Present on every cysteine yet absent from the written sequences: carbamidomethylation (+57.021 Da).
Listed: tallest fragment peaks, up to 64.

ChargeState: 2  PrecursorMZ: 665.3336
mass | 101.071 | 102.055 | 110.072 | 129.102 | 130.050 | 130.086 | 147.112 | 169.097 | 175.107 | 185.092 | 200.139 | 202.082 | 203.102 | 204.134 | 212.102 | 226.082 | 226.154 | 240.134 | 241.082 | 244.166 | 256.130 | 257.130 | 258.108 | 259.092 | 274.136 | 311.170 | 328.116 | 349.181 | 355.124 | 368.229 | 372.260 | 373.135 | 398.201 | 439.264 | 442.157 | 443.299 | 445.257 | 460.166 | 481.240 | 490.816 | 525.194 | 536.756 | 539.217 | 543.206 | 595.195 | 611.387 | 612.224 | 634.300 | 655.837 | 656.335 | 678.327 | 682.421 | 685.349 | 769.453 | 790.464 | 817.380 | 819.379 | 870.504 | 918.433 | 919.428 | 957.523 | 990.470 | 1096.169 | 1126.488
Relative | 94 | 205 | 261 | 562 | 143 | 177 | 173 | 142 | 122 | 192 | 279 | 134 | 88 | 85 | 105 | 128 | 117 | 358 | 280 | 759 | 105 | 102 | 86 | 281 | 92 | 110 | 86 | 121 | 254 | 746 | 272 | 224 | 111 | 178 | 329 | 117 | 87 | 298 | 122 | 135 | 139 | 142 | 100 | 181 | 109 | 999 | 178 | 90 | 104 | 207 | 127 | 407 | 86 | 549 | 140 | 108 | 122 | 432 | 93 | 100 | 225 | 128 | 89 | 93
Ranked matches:
1) [Formyl]-TENSTSAPAAKPK, fairly high, 90%
Molecular formula: C55H92N16O22
Calculated mass: 1328.6572 Da
Precursor mass error: -3.4 ppm
Intensity explained: 69%
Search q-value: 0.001
Protein: Histone H1.0 (H1-0, P07305)
Location: 2-14
Species: Homo sapiens
Observed mass: 1328.653 Da
Order not shown by the fragments: P8-A9
Explained peaks: 147.11 -> y1, 244.17 -> y2, 372.26 -> y3, 443.30 -> y4, 611.39 -> y6, 682.42 -> y7, 769.45 -> y8, 870.50 -> y9, 957.52 -> y10, 130.05 -> b1, 259.09 -> b2, 373.14 -> b3, 460.17 -> b4, 129.10 -> y1-H2O, 130.09 -> y1-NH3, 226.15 -> y2-H2O, 241.08 -> b2-H2O, 355.12 -> b3-H2O, 442.16 -> b4-H2O, 543.21 -> b5-H2O, 102.06 -> a1, 656.34 -> precursor-H2O++, 169.10 -> AP internal, 200.14 -> AK internal, 202.08 -> NS internal, 240.13 -> APA internal, 256.13 -> SAP internal, 311.17 -> APAA internal, 368.23 -> PAAK internal

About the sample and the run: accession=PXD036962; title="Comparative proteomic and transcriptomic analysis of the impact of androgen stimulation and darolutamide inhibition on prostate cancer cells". Species: Homo sapiens. Sample conditions: strain: VCaP; material: prostate cancer cell line. Digested with trypsin. Instrument and fragmentation method: Q Exactive Plus, HCD.